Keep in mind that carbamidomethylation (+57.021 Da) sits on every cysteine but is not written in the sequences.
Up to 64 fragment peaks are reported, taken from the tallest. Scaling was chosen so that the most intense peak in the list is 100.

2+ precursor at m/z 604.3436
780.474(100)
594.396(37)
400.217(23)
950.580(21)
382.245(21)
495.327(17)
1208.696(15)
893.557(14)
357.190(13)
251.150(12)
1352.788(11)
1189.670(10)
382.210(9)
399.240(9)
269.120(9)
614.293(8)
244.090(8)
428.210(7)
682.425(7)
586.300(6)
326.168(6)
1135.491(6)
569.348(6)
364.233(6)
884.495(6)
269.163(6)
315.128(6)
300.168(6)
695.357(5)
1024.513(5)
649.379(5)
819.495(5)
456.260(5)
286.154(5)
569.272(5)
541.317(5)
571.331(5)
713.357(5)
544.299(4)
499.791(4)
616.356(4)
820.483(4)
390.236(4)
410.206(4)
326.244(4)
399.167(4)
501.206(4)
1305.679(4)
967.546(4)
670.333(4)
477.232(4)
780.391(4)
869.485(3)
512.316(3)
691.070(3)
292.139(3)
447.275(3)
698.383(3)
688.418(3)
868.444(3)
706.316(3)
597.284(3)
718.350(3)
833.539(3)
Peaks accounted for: y2 (269.163); y3 (382.245); y4 (495.327); y5 (594.396); y6 (780.474); y7 (893.557); y7++ (447.275); y8 (950.580); b4 (315.128); b5 (428.210); b6 (614.293); b7 (713.357); y2-H2O (251.150); y3-H2O (364.233); b5-H2O (410.206); b7-H2O (695.357); a5 (400.217); a6 (586.300); internal-GEG (244.090); internal-WV (286.154); internal-LW (300.168); internal-VIL (326.244); internal-GLW (357.190); internal-LWV (399.240); internal-GLWV (456.260)
Best match: AGEGLWVILHL
Confidence in the match: almost certain, 99%
Mods: none
Precursor error: -2.9 ppm
Explained intensity: 64%
Bonds covered: 7 of 10
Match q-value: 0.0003
Protein: Phosducin-like protein 3 (Pdcl3, Q8BVF2)
Order not fixed by the main ion series: A1-E3, H10-L11

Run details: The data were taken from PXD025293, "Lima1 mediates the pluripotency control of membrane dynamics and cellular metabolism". The sample comes from Mus musculus. Conditions of this sample: treatment: proximity-dependent biotinylation of Lima1 interactors; extract: anti-biotin antibody enrichment of biotinylated peptides. Digestion enzyme: trypsin. Measurements were performed with timsTOF Pro as the instrument. These are deconvoluted peaks, so an ion of higher charge, the precursor included, can appear at its 1+ m/z.